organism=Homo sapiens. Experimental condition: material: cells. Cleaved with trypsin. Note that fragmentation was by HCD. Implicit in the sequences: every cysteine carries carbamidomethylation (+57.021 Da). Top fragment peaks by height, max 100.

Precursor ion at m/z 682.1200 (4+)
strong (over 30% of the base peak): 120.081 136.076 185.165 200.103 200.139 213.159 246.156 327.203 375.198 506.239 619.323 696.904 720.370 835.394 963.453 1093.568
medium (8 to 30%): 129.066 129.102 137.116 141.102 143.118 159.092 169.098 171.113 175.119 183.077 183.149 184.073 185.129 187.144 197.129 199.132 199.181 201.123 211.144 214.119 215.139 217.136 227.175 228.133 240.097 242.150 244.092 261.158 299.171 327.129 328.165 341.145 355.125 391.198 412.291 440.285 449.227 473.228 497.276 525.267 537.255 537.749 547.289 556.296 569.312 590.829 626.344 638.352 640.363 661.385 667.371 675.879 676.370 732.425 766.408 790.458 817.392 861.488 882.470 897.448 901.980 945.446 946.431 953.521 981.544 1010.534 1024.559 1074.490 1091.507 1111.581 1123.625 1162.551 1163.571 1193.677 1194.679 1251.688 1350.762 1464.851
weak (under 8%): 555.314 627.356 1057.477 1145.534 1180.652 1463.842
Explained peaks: immonium Y (136.076); internal-GL-CO (143.118); internal-GL (171.113); y1 (175.119); a2 (185.165); internal-TL-CO (187.144); internal-TL-H2O (197.129); internal-LL-CO (199.181); internal-QA (200.103); internal-NL-CO (200.139); b2 (213.159); internal-VN (214.119); internal-TL (215.139); internal-LL (227.175); internal-NL (228.133); internal-LQ (242.150); internal-QD (244.092); y2 (246.156); internal-GLQ (299.171); b3 (327.203); y3 (375.198); internal-NLY (391.198); a4 (412.291); b4 (440.285); y8-H2O++ (473.228); y4 (506.239); y9-H2O++ (537.255); y9-NH3++ (537.749); y5 (619.323); b12++ (661.385); b13++ (696.904); y6 (720.370); b14++ (732.425); y7-H2O (817.392); y7 (835.394); y8-H2O (945.446); y8-NH3 (946.431); y8 (963.453); y9-NH3 (1074.490); y9 (1091.507); y10-NH3 (1145.534); y10 (1162.551); b14 (1463.842); b14 13C (1464.851)
Proposed sequence: LVNLYGLLHGLQAAVAQQDTLMEAR isolated at M+1 - highly likely
Intensity explained: 61%; Bond coverage: 16 of 24; Species: Homo sapiens